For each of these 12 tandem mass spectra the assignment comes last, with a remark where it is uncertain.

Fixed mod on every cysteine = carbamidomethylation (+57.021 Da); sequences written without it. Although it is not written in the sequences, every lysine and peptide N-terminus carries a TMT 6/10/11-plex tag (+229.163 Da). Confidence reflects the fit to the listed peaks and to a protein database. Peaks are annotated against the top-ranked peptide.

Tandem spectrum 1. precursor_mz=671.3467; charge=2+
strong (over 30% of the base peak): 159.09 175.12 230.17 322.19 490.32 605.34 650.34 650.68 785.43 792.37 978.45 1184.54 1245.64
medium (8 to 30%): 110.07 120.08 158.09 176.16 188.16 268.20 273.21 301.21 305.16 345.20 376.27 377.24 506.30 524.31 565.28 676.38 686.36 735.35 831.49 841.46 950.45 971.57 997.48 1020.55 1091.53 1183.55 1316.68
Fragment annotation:
175.12  y1 +R
322.19  y2 +F
997.48  y8
345.20  b1 +D
565.28  b3 +YG
158.09  y1-NH3
305.16  y2-NH3
120.08  immonium F
159.09  immonium W
230.17  cleaved tag
What it could be: {"DYGPWTAFR": "90%"}
Precursor error: +5.4 ppm

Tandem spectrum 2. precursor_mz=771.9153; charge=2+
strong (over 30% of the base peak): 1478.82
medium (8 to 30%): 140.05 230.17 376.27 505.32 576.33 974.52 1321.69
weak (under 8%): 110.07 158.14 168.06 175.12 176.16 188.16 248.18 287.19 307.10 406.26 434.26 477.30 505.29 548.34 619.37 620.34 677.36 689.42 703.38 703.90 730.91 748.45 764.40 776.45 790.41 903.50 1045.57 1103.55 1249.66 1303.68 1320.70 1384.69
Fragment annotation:
376.27  y1 +K
505.32  y2 +E
620.34  y3 +D
287.19  b1 +G
434.26  b2 +F
576.33  b4 +AA
689.42  b5 +L
776.45  b6 +S
703.38  y4-CH4SO
790.41  y5-CH4SO
903.50  y6-CH4SO
1045.57  y8-CH4SO
974.52  b8-CH4SO
1103.55  b9-CH4SO
406.26  a2
477.30  a3
548.34  a4
748.45  a6
230.17  cleaved tag
What it could be: {"GFAALSM[Oxidation]DEK": "99%"}
Precursor error: -0.3 ppm

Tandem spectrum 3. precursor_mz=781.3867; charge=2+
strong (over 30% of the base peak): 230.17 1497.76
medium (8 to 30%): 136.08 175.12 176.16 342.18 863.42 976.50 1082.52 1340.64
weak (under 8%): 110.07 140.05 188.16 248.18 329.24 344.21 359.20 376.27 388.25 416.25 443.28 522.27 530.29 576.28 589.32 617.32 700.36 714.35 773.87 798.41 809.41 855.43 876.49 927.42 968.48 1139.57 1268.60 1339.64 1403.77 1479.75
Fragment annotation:
175.12  y1 +R
359.20  y3 +PS
522.27  y4 +Y
798.41  y6 +YL
416.25  b1 +W
530.29  b2 +N
617.32  b3 +S
927.42  b5 +M[Oxidation]Y
342.18  y3-NH3
968.48  y8-CH4SO
1082.52  y9-CH4SO
700.36  b4-CH4SO
863.42  b5-CH4SO
976.50  b6-CH4SO
1139.57  b7-CH4SO
388.25  a1
589.32  a3
136.08  immonium Y
230.17  cleaved tag
What it could be: {"WNSM[Oxidation]YLYPSR": "99%"}
Precursor error: -0.6 ppm

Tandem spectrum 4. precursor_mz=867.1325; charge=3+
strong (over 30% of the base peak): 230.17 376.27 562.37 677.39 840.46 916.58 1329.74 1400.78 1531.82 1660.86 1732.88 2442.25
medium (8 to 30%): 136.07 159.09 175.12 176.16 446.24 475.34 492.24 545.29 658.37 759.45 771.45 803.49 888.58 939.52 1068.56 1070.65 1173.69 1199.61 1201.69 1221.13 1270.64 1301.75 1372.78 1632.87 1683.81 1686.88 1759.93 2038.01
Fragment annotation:
376.27  y1 +K
475.34  y2 +V
562.37  y3 +S
677.39  y4 +D
840.46  y5 +Y
939.52  y6 +V
1068.56  y7 +E
1199.61  y8 +M
1270.64  y9 +A
1683.81  y13
446.24  b2 +TD
803.49  b3 +K
916.58  b4 +L
1070.65  b6 +PG
1201.69  b7 +M
1329.74  b8 +Q
1400.78  b9 +A
1531.82  b10 +M
1660.86  b11 +E
1759.93  b12 +V
2038.01  b14 +YD
888.58  a4
1173.69  a7
1301.75  a8
1372.78  a9
1632.87  a11
136.07  immonium Y
230.17  cleaved tag
What it could be: {"TDKLPGMQAMEVYDSVK": "99%"}
Precursor error: -9.6 ppm

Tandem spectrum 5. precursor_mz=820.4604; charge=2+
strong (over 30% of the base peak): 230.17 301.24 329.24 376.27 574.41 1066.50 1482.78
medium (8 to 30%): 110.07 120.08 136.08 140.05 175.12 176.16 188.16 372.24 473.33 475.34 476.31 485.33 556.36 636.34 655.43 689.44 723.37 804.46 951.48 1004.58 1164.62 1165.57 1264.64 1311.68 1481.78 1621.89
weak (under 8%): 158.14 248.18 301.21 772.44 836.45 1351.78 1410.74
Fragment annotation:
376.27  y1 +K
475.34  y2 +V
574.41  y3 +V
689.44  y4 +D
804.46  y5 +D
1004.58  y7 +SI
1164.62  y8 +C
1311.68  y9 +F
329.24  b1 +V
476.31  b2 +F
636.34  b3 +C
723.37  b4 +S
836.45  b5 +I
951.48  b6 +D
1066.50  b7 +D
1165.57  b8 +V
1264.64  b9 +V
301.24  a1
120.08  immonium F
230.17  cleaved tag
What it could be: {"VFCSIDDVVK": "99%"}
Precursor error: +0.3 ppm

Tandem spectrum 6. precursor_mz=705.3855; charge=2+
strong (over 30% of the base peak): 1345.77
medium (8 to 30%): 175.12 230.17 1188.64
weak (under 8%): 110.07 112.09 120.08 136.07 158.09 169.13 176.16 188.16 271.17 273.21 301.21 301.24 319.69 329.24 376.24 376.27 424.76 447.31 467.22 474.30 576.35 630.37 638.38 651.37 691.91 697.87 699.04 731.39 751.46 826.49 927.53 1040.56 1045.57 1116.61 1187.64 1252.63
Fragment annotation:
175.12  y1 +R
301.21  b1 +A
158.09  y1-NH3
271.17  y2-NH3
1045.57  y9-CH4SO
826.49  b6-CH4SO
927.53  b7-CH4SO
273.21  a1
112.09  immonium R-NH3
230.17  cleaved tag
What it could be: {"AM[Oxidation]ESLLTMLR": "40%", "AMESLLTM[Oxidation]LR": "15%", "another sequence or form": "45%"}

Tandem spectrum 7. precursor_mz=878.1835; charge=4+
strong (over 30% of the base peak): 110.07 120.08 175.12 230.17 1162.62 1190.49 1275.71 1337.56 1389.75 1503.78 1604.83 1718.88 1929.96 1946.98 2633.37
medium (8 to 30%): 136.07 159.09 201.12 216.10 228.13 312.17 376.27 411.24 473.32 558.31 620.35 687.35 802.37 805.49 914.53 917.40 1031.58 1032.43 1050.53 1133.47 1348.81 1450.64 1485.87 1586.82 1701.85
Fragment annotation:
175.12  y1 +R
312.17  y2 +H
411.24  y3 +V
558.31  y4 +F
687.35  y5 +E
802.37  y6 +D
917.40  y7 +D
1032.43  y8 +D
1133.47  y9 +T
1190.49  y10 +G
1337.56  y11 +F
1450.64  y12 +L
805.49  b3 +SMK
1031.58  b5 +PE
1162.62  b6 +M
1275.71  b7 +L
1389.75  b8 +N
1503.78  b9 +N
1604.83  b10 +T
1718.88  b11 +N
1946.98  b13 +LD
1586.82  b10-H2O
1701.85  b11-NH3
1929.96  b13-NH3
216.10  internal-NT
228.13  internal-LN
110.07  immonium H
120.08  immonium F
230.17  cleaved tag
What it could be: {"SMKPEMLNNTNLDILFGTDDDEFVHR": "99%"}
Precursor error: -9.2 ppm

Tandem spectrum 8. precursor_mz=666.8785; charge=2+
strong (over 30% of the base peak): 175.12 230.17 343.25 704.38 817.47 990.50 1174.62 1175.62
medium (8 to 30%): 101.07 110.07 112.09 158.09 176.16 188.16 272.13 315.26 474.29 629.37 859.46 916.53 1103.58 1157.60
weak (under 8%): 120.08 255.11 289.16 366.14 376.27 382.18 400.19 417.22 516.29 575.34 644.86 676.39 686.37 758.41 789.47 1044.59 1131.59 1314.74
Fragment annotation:
175.12  y1 +R
289.16  y2 +N
417.22  y3 +Q
516.29  y4 +V
629.37  y5 +L
758.41  y6 +E
859.46  y7 +T
990.50  y8 +M
343.25  b1 +L
474.29  b2 +M
575.34  b3 +T
704.38  b4 +E
817.47  b5 +L
916.53  b6 +V
1044.59  b7 +Q
158.09  y1-NH3
272.13  y2-NH3
400.19  y3-NH3
686.37  b4-H2O
315.26  a1
676.39  a4
789.47  a5
101.07  immonium Q
112.09  immonium R-NH3
230.17  cleaved tag
What it could be: {"LMTELVQNR": "99%"}
Precursor error: -0.7 ppm

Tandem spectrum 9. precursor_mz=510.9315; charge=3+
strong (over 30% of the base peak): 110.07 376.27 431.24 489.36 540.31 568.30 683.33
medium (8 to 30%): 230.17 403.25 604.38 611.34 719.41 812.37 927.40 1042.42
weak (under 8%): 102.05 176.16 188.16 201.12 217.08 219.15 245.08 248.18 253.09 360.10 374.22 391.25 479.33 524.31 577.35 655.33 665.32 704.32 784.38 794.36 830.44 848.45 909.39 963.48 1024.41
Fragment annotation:
376.27  y1 +K
489.36  y2 +I
604.38  y3 +D
719.41  y4 +D
848.45  y5 +E
963.48  y6 +D
374.22  b2 +GS
431.24  b3 +G
568.30  b4 +H
683.33  b5 +D
812.37  b6 +E
927.40  b7 +D
1042.42  b8 +D
830.44  y5-H2O
665.32  b5-H2O
794.36  b6-H2O
909.39  b7-H2O
1024.41  b8-H2O
403.25  a3
540.31  a4
655.33  a5
784.38  a6
217.08  internal-DE-CO
245.08  internal-DE
253.09  internal-HD
360.10  internal-DED
102.05  immonium E
110.07  immonium H
230.17  cleaved tag
What it could be: {"GSGHDEDDIK": "99%"}
Precursor error: -0.0 ppm

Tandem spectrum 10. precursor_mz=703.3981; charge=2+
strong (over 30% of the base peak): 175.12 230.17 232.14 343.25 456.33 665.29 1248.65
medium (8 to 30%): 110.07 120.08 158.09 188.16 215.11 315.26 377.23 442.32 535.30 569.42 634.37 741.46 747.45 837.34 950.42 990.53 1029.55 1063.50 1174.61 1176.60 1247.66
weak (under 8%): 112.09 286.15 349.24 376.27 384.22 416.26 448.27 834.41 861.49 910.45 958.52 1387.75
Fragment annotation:
175.12  y1 +R
416.26  y3 +IQ
958.52  y8
1029.55  y9 +A
377.23  b1 +F
448.27  b2 +A
535.30  b3 +S
634.37  b4 +V
747.45  b5 +I
861.49  b6 +N
990.53  b7 +E
158.09  y1-NH3
286.15  y2-NH3
349.24  a1
112.09  immonium R-NH3
120.08  immonium F
230.17  cleaved tag
What it could be: {"FASVINEIQR": "99%"}
Precursor error: -7.9 ppm

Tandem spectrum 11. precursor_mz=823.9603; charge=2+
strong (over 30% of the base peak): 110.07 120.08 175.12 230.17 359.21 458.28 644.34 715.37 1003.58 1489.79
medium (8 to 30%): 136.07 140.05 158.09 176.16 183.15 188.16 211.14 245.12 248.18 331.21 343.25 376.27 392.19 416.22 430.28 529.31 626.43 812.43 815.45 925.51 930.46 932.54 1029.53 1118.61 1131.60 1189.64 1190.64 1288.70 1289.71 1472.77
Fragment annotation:
175.12  y1 +R
932.54  y8
1003.58  y9 +A
1118.61  y10 +D
1189.64  y11 +A
1288.70  y12 +V
359.21  b1 +E
458.28  b2 +V
529.31  b3 +A
644.34  b4 +D
715.37  b5 +A
812.43  b6 +P
925.51  b7 +I
158.09  y1-NH3
245.12  y2-NH3
392.19  y3-NH3
331.21  a1
430.28  a2
183.15  internal-PI-CO
211.14  internal-PI
120.08  immonium F
230.17  cleaved tag
What it could be: {"EVADAPIISLFSR": "90%"}
Precursor error: -11.0 ppm

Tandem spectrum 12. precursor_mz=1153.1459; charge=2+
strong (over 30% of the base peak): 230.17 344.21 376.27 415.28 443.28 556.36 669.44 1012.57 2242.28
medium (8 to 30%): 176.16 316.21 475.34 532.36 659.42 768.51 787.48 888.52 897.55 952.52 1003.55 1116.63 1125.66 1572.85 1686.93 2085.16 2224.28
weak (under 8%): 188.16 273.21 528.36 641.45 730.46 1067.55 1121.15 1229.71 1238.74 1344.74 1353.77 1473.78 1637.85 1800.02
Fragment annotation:
376.27  y1 +K
475.34  y2 +V
952.52  y7
1067.55  y8 +D
344.21  b1 +N
443.28  b2 +V
556.36  b3 +L
669.44  b4 +I
768.51  b5 +V
897.55  b6 +E
1012.57  b7 +D
1125.66  b8 +I
1238.74  b9 +I
1353.77  b10 +D
659.42  y4-CH4SO
730.46  y5-CH4SO
787.48  y6-CH4SO
888.52  y7-CH4SO
1003.55  y8-CH4SO
1116.63  y9-CH4SO
1229.71  y10-CH4SO
1344.74  y11-CH4SO
1473.78  y12-CH4SO
1572.85  y13-CH4SO
316.21  a1
415.28  a2
528.36  a3
641.45  a4
1121.15  prec-CH4SO++
230.17  cleaved tag
What it could be: {"NVLIVEDIIDTGATM[Oxidation]VK": "90%"}
Precursor error: -10.6 ppm

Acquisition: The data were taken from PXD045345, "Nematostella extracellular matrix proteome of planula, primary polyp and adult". The sample was obtained from Nematostella vectensis. The peptides come from proteins digested with trypsin. Recorded on Q Exactive.